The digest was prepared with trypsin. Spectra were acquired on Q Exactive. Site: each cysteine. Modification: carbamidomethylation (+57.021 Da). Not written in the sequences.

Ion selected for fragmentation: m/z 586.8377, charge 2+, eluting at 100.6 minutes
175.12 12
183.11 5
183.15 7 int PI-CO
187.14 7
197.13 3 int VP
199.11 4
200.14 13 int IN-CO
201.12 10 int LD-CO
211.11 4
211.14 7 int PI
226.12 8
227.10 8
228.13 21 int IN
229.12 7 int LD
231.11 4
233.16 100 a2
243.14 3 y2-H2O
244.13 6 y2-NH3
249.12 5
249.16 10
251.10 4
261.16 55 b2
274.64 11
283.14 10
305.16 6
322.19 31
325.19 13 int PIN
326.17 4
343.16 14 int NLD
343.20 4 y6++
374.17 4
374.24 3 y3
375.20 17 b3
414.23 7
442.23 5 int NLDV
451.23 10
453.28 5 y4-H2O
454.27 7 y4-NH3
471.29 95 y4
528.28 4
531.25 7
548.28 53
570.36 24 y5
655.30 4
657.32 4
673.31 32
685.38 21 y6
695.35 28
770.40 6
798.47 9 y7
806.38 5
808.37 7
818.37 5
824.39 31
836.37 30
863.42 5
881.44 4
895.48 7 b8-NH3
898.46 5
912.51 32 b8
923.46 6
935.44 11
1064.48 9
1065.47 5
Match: FINLDVPINK
Posterior probability: 0.99
Mods: none
Molecular formula: C55H89N13O15
Monoisotopic mass: 1171.6601 Da
Precursor error: +0.6 ppm
Intensity explained: 54%